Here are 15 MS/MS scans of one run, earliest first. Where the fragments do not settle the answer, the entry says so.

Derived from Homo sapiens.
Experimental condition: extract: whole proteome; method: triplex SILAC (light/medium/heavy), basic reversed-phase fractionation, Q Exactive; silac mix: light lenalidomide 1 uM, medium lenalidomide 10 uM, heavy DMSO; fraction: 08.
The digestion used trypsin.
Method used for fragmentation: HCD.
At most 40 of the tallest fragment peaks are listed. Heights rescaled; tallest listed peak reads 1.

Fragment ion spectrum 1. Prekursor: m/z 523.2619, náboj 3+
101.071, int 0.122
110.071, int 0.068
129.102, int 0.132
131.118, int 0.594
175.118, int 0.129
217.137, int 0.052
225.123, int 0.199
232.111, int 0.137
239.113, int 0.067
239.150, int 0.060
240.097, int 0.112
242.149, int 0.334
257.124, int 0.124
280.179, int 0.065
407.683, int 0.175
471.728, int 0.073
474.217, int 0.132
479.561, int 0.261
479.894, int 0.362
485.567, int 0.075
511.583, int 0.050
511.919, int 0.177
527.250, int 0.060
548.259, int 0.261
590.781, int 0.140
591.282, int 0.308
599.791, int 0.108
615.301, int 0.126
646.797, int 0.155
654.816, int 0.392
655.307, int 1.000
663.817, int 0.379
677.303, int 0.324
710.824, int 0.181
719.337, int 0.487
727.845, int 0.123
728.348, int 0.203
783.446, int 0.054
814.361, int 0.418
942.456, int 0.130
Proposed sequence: LQQQQKHENQMR (0.99)
Labelled peaks: 175.118 -> y1 +R, 548.259 -> y4 +NQM, 677.303 -> y5 +E, 814.361 -> y6 +H, 407.683 -> y6++, 942.456 -> y7 +K, 471.728 -> y7++, 599.791 -> y9++ +QQ, 663.817 -> y10++ +Q, 727.845 -> y11++ +Q, 485.567 -> y11+++, 242.149 -> b2 +LQ, 527.250 -> y8-NH3++, 590.781 -> y9-H2O++, 591.282 -> y9-NH3++, 654.816 -> y10-H2O++, 655.307 -> y10-NH3++, 719.337 -> y11-NH3++, 225.123 -> b2-NH3, 257.124 -> int. QQ, 101.071 -> Imm-Q, 110.071 -> Imm-H, 728.348 -> y11++ iso1

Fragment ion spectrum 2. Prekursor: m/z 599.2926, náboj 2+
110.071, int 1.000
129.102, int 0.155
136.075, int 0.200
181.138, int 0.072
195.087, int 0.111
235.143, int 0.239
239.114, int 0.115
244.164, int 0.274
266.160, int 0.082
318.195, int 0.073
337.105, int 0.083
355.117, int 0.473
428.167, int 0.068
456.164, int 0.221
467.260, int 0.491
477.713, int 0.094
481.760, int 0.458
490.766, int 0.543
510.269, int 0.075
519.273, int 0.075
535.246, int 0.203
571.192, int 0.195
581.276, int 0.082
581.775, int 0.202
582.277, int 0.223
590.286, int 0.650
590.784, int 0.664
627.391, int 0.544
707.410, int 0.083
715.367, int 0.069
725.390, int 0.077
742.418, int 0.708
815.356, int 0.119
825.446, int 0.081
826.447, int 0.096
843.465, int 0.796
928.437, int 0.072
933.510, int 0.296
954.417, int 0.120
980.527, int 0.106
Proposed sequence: C(cam)GHTN(deam)NLRPK (0.99)
Labelled peaks: 244.164 -> y2 +PK, 627.391 -> y5 +NLR, 742.418 -> y6 +N(deam), 843.465 -> y7 +T, 980.527 -> y8 +H, 490.766 -> y8++, 519.273 -> y9++ +G, 355.117 -> b3 +C(cam)GH, 456.164 -> b4 +T, 571.192 -> b5 +N(deam), 954.417 -> b8 +NLR, 477.713 -> b8++, 129.102 -> y1-H2O, 725.390 -> y6-NH3, 481.760 -> y8-H2O++, 510.269 -> y9-H2O++, 337.105 -> b3-H2O, 428.167 -> a4, 590.286 -> parent-H2O++, 590.784 -> parent-NH3++, 195.087 -> int. GH, 239.114 -> int. HT, 110.071 -> Imm-H

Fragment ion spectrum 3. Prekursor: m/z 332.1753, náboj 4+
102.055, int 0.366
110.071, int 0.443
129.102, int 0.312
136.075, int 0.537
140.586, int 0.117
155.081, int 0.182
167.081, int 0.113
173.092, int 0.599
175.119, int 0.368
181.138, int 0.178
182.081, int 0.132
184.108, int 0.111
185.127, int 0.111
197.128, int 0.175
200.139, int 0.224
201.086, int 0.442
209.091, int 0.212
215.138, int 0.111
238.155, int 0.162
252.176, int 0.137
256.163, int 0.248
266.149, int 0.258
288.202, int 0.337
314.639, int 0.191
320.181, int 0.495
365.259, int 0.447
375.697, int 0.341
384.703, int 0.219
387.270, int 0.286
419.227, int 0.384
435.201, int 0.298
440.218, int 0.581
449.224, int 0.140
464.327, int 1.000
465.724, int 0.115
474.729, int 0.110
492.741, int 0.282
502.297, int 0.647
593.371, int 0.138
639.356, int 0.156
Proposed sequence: NKVSEEHDVLR (0.99)
Labelled peaks: 175.119 -> y1 +R, 288.202 -> y2 +L, 387.270 -> y3 +V, 502.297 -> y4 +D, 639.356 -> y5 +H, 320.181 -> y5++, 384.703 -> y6++ +E, 449.224 -> y7++ +E, 492.741 -> y8++ +S, 375.697 -> y6-H2O++, 440.218 -> y7-H2O++, 102.055 -> Imm-E, 110.071 -> Imm-H

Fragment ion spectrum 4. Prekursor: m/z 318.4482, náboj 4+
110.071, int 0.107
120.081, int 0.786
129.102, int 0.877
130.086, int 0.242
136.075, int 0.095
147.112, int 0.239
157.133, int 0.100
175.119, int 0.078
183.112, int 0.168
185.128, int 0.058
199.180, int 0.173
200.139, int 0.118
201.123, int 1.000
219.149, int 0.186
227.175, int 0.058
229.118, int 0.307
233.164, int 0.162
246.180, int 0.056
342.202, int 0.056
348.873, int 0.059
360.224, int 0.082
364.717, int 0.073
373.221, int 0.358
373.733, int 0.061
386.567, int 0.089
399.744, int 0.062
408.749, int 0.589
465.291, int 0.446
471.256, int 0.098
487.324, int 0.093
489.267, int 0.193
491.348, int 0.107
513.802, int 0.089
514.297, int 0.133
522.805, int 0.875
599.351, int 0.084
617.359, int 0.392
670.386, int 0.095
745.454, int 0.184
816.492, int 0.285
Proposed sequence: LLDIAKKENVK (0.99)
Labelled peaks: 147.112 -> y1 +K, 246.180 -> y2 +V, 360.224 -> y3 +N, 489.267 -> y4 +E, 617.359 -> y5 +K, 745.454 -> y6 +K, 816.492 -> y7 +A, 408.749 -> y7++, 465.291 -> y8++ +I, 522.805 -> y9++ +D, 348.873 -> y9+++, 386.567 -> y10+++ +L, 227.175 -> b2 +LL, 342.202 -> b3 +D, 129.102 -> y1-H2O, 130.086 -> y1-NH3, 471.256 -> y4-H2O, 599.351 -> y5-H2O, 364.717 -> y6-NH3++, 399.744 -> y7-H2O++, 513.802 -> y9-H2O++, 514.297 -> y9-NH3++, 199.180 -> a2, 157.133 -> int. IA-CO, 185.128 -> int. IA, 200.139 -> int. AK, 201.123 -> int. LD-CO, 229.118 -> int. LD

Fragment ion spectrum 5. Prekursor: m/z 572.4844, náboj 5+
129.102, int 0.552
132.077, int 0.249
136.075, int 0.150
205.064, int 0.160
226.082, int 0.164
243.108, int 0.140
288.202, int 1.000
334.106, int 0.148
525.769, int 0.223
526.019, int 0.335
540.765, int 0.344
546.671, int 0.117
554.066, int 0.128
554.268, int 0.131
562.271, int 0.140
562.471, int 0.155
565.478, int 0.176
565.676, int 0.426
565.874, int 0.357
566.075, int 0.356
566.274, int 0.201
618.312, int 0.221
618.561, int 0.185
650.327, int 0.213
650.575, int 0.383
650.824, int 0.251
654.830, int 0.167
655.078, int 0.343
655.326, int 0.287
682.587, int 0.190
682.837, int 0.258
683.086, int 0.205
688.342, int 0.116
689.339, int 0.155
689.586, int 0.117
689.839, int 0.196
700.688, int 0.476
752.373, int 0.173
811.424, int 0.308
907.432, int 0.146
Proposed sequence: NQEQMKPLEEKQEEERSKVDDLR (0.60)
Labelled peaks: 288.202 -> y2 +LR, 688.342 -> y11++, 752.373 -> y12++ +Q, 700.688 -> y17+++, 243.108 -> b2 +NQ, 226.082 -> b2-NH3, 540.765 -> b9-H2O++

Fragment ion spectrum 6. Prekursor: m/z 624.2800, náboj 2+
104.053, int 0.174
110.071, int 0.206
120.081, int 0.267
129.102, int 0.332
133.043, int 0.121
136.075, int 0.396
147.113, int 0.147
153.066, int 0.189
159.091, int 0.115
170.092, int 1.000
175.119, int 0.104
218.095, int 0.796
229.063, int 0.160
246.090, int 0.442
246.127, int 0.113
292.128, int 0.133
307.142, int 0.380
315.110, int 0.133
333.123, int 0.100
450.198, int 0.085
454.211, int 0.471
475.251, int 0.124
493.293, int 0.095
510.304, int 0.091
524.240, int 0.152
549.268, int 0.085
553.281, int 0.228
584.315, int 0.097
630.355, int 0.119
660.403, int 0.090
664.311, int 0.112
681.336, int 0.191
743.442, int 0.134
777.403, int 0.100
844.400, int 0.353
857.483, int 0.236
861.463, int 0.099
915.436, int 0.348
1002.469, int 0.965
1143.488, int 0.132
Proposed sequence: NMSAYQVFC(cam)K (0.99)
Labelled peaks: 147.113 -> y1 +K, 307.142 -> y2 +C(cam), 454.211 -> y3 +F, 553.281 -> y4 +V, 681.336 -> y5 +Q, 844.400 -> y6 +Y, 915.436 -> y7 +A, 1002.469 -> y8 +S, 246.090 -> b2 +NM, 333.123 -> b3 +S, 129.102 -> y1-H2O, 664.311 -> y5-NH3, 229.063 -> b2-NH3, 315.110 -> b3-H2O, 218.095 -> a2, 292.128 -> int. YQ, 450.198 -> int. SAYQ, 104.053 -> Imm-M, 120.081 -> Imm-F, 133.043 -> Imm-C(cam), 136.075 -> Imm-Y

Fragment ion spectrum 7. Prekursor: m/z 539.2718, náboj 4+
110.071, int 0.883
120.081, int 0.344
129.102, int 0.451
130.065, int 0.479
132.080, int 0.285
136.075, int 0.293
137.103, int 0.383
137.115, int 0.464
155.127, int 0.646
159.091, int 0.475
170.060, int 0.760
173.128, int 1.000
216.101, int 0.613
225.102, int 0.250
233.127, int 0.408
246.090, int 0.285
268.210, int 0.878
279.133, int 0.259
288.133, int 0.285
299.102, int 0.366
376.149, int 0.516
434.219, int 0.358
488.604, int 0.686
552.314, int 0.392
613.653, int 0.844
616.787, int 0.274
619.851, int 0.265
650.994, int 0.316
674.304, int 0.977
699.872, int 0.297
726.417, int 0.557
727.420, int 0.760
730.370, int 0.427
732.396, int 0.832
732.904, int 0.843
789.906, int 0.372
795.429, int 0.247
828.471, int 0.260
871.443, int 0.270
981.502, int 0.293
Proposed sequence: WEPYDPEKKWDKYTIR (0.90)
Labelled peaks: 552.314 -> y4, 795.429 -> y6 +DK, 981.502 -> y7 +W, 732.396 -> y11++, 488.604 -> y11+++, 789.906 -> y12++ +D, 871.443 -> y13++ +Y, 613.653 -> y14+++ +P, 288.133 -> a2, 376.149 -> int. PYD, 136.075 -> Imm-Y, 159.091 -> Imm-W, 732.904 -> y11++ iso1

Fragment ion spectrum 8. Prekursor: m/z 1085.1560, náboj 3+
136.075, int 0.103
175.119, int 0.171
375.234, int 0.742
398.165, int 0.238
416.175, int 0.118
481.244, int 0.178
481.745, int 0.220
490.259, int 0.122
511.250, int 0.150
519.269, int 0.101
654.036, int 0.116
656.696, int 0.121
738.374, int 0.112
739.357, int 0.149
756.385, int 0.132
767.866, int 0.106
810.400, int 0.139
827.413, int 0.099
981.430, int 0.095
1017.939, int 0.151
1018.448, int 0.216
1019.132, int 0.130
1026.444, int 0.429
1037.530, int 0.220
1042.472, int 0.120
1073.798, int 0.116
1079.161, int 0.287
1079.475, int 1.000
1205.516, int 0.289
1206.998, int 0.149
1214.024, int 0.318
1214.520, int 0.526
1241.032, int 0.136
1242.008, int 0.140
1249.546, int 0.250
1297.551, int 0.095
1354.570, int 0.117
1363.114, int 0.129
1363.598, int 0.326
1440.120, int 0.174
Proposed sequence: EANTLNLAPYDAC(cam)WNAC(cam)RGDRWEDLSR (0.90)
Labelled peaks: 175.119 -> y1 +R, 375.234 -> y3 +LS, 490.259 -> y4 +D, 481.244 -> y7++ +RWE, 1026.444 -> y16++, 1214.024 -> y19++ +PYD, 1249.546 -> y20++ +A, 1363.114 -> y22++ +NL, 416.175 -> b4, 756.385 -> b7 +LNL, 827.413 -> b8 +A, 1440.120 -> b24++, 1017.939 -> y16-NH3++, 1205.516 -> y19-NH3++, 1241.032 -> y20-NH3++, 1297.551 -> y21-NH3++, 1354.570 -> y22-NH3++, 398.165 -> b4-H2O, 511.250 -> b5-H2O, 738.374 -> b7-H2O, 739.357 -> b7-NH3, 810.400 -> b8-NH3, 1079.161 -> parent-H2O+++, 1079.475 -> parent-NH3+++, 136.075 -> Imm-Y, 1018.448 -> y16-NH3++ iso1, 1214.520 -> y19++ iso1

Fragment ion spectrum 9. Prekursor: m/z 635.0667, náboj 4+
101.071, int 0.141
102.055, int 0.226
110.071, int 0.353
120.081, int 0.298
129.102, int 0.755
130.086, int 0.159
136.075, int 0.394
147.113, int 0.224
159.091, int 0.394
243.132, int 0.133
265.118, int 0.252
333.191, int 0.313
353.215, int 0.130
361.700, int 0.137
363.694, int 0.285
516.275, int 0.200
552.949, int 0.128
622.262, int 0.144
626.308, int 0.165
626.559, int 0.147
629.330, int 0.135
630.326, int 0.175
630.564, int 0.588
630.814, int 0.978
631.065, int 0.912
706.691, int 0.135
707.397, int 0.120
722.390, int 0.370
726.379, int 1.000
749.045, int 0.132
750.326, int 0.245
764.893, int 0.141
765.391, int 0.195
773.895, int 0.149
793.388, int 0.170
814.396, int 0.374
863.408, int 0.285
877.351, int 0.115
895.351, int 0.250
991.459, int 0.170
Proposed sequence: EYKLNYVKEELHQLQC(cam)EWK (0.90)
Labelled peaks: 147.113 -> y1 +K, 333.191 -> y2 +W, 622.262 -> y4 +C(cam)E, 750.326 -> y5 +Q, 863.408 -> y6 +L, 991.459 -> y7 +Q, 814.396 -> y12++, 749.045 -> y17+++, 773.895 -> b12++, 516.275 -> b12+++, 129.102 -> y1-H2O, 130.086 -> y1-NH3, 630.326 -> b5-H2O, 793.388 -> b6-H2O, 764.893 -> b12-H2O++, 765.391 -> b12-NH3++, 102.055 -> a1, 265.118 -> a2, 630.564 -> parent-H2O++++, 630.814 -> parent-NH3++++, 243.132 -> int. EL, 101.071 -> Imm-Q, 110.071 -> Imm-H, 136.075 -> Imm-Y, 159.091 -> Imm-W, 631.065 -> parent-NH3++++ iso1

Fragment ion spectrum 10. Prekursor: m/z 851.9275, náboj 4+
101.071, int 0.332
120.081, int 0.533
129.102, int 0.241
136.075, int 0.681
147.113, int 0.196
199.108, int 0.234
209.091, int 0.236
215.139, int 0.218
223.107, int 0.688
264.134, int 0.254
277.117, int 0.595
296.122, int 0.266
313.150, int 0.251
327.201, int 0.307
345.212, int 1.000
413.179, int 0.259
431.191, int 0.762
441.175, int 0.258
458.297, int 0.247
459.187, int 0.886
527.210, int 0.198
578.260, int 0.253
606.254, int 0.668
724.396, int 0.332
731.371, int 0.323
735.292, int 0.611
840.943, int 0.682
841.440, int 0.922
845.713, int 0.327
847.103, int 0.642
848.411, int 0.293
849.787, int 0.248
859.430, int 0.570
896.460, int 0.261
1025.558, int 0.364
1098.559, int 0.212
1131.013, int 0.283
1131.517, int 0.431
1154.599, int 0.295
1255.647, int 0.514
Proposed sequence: EPSYFEIPTKEFQQPSQITESTIHEIPTK (0.90)
Labelled peaks: 147.113 -> y1 +K, 345.212 -> y3 +PT, 458.297 -> y4 +I, 724.396 -> y6 +HE, 1025.558 -> y9 +STI, 1154.599 -> y10 +E, 1255.647 -> y11 +T, 840.943 -> y15++, 847.103 -> y22+++, 129.102 -> y1-H2O, 327.201 -> y3-H2O, 896.460 -> y16-NH3++, 209.091 -> b2-H2O, 296.122 -> b3-H2O, 459.187 -> b4-H2O, 606.254 -> b5-H2O, 735.292 -> b6-H2O, 199.108 -> a2, 215.139 -> int. IT, 277.117 -> int. FE, 313.150 -> int. QPS, 527.210 -> int. SYFE, 731.371 -> int. PTKEFQ, 101.071 -> Imm-Q, 120.081 -> Imm-F, 136.075 -> Imm-Y, 841.440 -> y15++ iso1

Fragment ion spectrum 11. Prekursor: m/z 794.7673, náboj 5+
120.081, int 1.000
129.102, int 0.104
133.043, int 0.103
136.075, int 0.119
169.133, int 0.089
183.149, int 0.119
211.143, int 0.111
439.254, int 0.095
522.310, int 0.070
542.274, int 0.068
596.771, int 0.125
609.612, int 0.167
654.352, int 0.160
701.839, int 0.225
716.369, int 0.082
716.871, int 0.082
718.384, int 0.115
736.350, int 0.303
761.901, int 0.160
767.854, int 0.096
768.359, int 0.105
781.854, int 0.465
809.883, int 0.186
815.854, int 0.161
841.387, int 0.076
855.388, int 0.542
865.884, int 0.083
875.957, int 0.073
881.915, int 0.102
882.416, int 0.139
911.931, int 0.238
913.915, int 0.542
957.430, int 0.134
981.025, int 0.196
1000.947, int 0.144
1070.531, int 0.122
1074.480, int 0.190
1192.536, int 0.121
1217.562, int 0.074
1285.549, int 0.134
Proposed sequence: YVHDDGRVSYPLC(cam)FIFSSPVGC(cam)KPEQQMM(ox)YAGSK (0.45); YVHDDGRVSYPLC(cam)FIFSSPVGC(cam)KPEQQM(ox)MYAGSK (0.40)
Positional isomers that this scan does not fully resolve.
Labelled peaks, assuming the first: 1285.549 -> y11, 815.854 -> y14++ +GC(cam)K, 913.915 -> y16++ +PV, 609.612 -> y16+++, 957.430 -> y17++ +S, 1000.947 -> y18++ +S, 1074.480 -> y19++ +F, 1192.536 -> b10, 596.771 -> b10++, 701.839 -> b12++ +PL, 781.854 -> b13++ +C(cam), 855.388 -> b14++ +F, 911.931 -> b15++ +I, 129.102 -> y1-H2O, 881.915 -> y16-CH4SO++, 183.149 -> int. PL-CO, 211.143 -> int. PL, 542.274 -> int. PVGC(cam)K, 120.081 -> Imm-F, 133.043 -> Imm-C(cam), 136.075 -> Imm-Y, 882.416 -> y16-CH4SO++ iso1

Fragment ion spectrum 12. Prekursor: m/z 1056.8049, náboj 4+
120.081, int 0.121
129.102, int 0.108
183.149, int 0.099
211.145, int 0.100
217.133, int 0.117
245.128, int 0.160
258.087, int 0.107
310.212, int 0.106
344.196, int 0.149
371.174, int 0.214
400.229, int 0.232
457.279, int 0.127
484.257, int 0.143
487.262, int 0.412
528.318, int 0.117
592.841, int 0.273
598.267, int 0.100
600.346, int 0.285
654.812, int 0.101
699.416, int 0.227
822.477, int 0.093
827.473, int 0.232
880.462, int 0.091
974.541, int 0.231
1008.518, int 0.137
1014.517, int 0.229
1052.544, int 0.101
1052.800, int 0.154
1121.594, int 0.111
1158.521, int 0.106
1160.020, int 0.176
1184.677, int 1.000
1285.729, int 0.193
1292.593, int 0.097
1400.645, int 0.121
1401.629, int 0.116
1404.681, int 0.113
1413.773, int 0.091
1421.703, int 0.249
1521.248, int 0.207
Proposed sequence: FPVLAQSSGTGKPLESWINKTPNTEQQTPLFQVISPQR (0.90)
Labelled peaks: 400.229 -> y3 +PQR, 487.262 -> y4 +S, 600.346 -> y5 +I, 699.416 -> y6 +V, 827.473 -> y7 +Q, 974.541 -> y8 +F, 1184.677 -> y10 +PL, 592.841 -> y10++, 1285.729 -> y11 +T, 1413.773 -> y12 +Q, 245.128 -> b2 +FP, 344.196 -> b3 +V, 457.279 -> b4 +L, 528.318 -> b5 +A, 1121.594 -> b21++, 217.133 -> a2, 1052.544 -> parent-NH3++++, 183.149 -> int. PL-CO, 211.145 -> int. PL, 310.212 -> int. PVL, 120.081 -> Imm-F, 1052.800 -> parent-NH3++++ iso1

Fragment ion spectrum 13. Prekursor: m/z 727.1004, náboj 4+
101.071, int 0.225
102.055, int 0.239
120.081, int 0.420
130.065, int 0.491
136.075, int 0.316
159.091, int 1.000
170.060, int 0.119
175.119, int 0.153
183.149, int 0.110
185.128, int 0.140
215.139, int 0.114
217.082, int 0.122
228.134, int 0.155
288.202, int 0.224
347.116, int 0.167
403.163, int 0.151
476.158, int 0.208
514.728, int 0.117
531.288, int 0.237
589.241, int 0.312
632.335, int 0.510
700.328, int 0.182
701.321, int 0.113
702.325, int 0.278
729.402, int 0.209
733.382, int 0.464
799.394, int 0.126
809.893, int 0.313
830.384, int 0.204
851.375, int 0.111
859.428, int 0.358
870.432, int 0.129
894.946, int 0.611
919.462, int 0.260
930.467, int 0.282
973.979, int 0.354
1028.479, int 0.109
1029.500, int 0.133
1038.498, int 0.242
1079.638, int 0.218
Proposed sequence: WC(cam)ELLQESAAVGREELDWTTNELR (0.99)
Labelled peaks: 175.119 -> y1 +R, 288.202 -> y2 +L, 531.288 -> y4 +NE, 632.335 -> y5 +T, 733.382 -> y6 +T, 919.462 -> y7 +W, 809.893 -> y13++, 859.428 -> y14++ +V, 894.946 -> y15++ +A, 930.467 -> y16++ +A, 973.979 -> y17++ +S, 1038.498 -> y18++ +E, 347.116 -> b2 +WC(cam), 476.158 -> b3 +E, 589.241 -> b4 +L, 702.325 -> b5 +L, 830.384 -> b6 +Q, 1029.500 -> y18-H2O++, 217.082 -> int. ES, 228.134 -> int. AVG, 403.163 -> int. C(cam)EL, 101.071 -> Imm-Q, 102.055 -> Imm-E, 159.091 -> Imm-W

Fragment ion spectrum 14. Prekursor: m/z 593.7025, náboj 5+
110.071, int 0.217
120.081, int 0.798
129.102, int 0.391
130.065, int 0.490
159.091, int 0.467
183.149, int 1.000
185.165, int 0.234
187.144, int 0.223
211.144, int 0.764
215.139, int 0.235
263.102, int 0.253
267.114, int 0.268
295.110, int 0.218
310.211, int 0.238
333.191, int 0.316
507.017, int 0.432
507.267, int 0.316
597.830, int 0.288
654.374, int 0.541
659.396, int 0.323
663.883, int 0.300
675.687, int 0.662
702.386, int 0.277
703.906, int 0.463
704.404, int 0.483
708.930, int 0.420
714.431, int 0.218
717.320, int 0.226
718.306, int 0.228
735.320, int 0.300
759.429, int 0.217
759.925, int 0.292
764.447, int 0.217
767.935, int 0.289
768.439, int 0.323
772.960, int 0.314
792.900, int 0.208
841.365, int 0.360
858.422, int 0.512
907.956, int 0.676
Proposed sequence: MYVFGGWVPLVMDDVKVATHEKEWK (0.90)
Labelled peaks: 333.191 -> y2 +WK, 792.900 -> y13++, 858.422 -> y14++ +M, 907.956 -> y15++ +V, 675.687 -> y17+++ +PL, 295.110 -> b2 +MY, 841.365 -> b7, 129.102 -> y1-H2O, 267.114 -> a2, 310.211 -> int. VPL, 110.071 -> Imm-H, 120.081 -> Imm-F, 159.091 -> Imm-W

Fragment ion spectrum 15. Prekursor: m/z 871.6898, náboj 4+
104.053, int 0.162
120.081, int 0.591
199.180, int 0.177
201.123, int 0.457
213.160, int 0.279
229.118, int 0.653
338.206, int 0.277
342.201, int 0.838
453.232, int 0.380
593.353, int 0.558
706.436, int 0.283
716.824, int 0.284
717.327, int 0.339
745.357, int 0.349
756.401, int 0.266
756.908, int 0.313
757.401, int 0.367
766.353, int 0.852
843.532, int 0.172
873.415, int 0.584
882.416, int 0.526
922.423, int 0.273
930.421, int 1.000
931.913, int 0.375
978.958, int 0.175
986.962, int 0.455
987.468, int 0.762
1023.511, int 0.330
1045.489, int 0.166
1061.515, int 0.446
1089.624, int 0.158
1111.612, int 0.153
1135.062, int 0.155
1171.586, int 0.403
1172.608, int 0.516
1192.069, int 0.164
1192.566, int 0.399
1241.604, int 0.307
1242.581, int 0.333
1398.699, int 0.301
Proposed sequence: (pyro)-QLLDFSQKLDINLLDNVVNC(cam)LYHGEGAQQR (0.90)
Labelled peaks: 745.357 -> y7, 882.416 -> y8 +H, 1045.489 -> y9 +Y, 716.824 -> y12++ +NC(cam)L, 766.353 -> y13++ +V, 930.421 -> y16++ +DNV, 986.962 -> y17++ +L, 338.206 -> b3 +(pyro)-QLL, 453.232 -> b4 +D, 1171.586 -> b10, 1398.699 -> b12 +IN, 756.401 -> b13++ +L, 342.201 -> int. LLD, 120.081 -> Imm-F, 717.327 -> y12++ iso1, 756.908 -> b13++ iso1, 987.468 -> y17++ iso1